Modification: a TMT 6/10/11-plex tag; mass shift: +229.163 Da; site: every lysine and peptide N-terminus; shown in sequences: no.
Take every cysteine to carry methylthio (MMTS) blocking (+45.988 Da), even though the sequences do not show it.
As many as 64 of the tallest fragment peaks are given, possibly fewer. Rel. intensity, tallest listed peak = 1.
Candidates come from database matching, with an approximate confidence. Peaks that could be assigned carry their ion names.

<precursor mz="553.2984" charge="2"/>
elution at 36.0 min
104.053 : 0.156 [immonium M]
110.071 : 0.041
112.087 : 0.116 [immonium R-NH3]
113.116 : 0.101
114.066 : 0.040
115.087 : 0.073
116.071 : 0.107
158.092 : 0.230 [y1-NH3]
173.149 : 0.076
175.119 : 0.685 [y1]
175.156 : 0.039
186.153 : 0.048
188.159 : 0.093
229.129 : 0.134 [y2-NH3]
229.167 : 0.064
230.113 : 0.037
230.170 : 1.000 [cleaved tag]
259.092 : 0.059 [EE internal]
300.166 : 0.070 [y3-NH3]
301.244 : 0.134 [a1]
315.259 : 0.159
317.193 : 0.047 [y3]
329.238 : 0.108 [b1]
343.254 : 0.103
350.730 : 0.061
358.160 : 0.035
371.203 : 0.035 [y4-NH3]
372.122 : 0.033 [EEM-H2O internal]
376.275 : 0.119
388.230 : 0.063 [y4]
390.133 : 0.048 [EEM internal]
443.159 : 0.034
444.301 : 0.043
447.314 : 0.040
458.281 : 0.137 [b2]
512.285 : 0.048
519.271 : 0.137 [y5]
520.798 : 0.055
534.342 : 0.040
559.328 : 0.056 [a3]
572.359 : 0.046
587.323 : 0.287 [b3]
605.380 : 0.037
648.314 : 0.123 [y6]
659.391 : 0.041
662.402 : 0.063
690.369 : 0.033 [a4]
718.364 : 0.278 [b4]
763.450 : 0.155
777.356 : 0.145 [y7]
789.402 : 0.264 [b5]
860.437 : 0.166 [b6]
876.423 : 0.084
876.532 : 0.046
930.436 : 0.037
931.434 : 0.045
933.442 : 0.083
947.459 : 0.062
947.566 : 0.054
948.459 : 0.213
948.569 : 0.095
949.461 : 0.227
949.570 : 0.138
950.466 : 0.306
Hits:
- VEEMAAAR, probability 99%
Elemental formula: C43[13C]4H81N12[15N]O15S; Explained intensity: 59%; Cleavages seen: 7 of 7; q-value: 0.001; Protein: Large ribosomal subunit protein eL20 (RPL18A, G1TTY7); Location: 129-136; Order taken from the database: none

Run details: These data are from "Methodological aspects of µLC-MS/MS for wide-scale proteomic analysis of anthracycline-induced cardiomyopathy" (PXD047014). The biological material was derived from Oryctolagus cuniculus. Experimental condition: strain: New Zealand White; material: left ventricular myocardium; tmt channels: daunorubicin-treated and saline control, 3 animals each. The digestion used trypsin. Instrument: Q Exactive (fragmentation by HCD).